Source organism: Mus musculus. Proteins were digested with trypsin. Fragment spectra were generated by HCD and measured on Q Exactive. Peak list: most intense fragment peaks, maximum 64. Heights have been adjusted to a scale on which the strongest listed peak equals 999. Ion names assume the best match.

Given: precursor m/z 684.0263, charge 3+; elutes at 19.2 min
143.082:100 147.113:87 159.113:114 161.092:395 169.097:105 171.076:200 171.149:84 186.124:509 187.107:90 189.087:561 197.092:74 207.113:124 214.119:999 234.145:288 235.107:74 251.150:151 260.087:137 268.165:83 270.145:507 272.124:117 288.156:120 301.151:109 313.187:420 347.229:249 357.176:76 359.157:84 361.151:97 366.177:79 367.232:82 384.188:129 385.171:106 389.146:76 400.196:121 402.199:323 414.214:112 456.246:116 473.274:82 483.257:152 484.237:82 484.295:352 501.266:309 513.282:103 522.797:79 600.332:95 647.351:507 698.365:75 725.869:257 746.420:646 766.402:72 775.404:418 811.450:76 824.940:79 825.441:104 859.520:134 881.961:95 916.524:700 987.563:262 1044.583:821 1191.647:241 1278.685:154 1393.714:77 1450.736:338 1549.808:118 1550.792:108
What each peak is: 147.113 is y1+; 159.113 is internal-SV-CO; 161.092 is a2+; 169.097 is internal-SV-H2O; 171.076 is b2-H2O+; 186.124 is internal-VN-CO; 187.107 is internal-SV; 189.087 is b2+; 207.113 is internal-SF-CO; 214.119 is internal-VN; 234.145 is y2+; 235.107 is internal-SF; 251.150 is internal-HL; 260.087 is internal-GDS; 270.145 is b3-H2O+; 272.124 is internal-VGD; 288.156 is b3+; 301.151 is internal-SVN; 313.187 is internal-VNV; 347.229 is y3+; 359.157 is internal-VGDS; 384.188 is b4-H2O+; 385.171 is b4-NH3+; 400.196 is internal-VYH; 402.199 is b4+; 414.214 is internal-YHL; 473.274 is a5+; 483.257 is b5-H2O+; 484.237 is b5-NH3+; 501.266 is b5+; 513.282 is internal-IVYH; 522.797 is y10++; 600.332 is b6+; 647.351 is y5+; 725.869 is y14++; 746.420 is y6+; 766.402 is y15-H2O++; 775.404 is y15++; 824.940 is y16++; 825.441 is y16++ 13C; 881.961 is y17++; 916.524 is y8+; 987.563 is y9+; 1044.583 is y10+; 1191.647 is y11+; 1278.685 is y12+; 1393.714 is y13+; 1450.736 is y14+; 1549.808 is y15+
Assignment: TSVNVVGDSFGAGIVYHLSK (prob. 0.99)
PTMs: none; Precursor mass error: +1.9 ppm; Intensity explained: 88%; Backbone bonds with an ion: 16 of 19; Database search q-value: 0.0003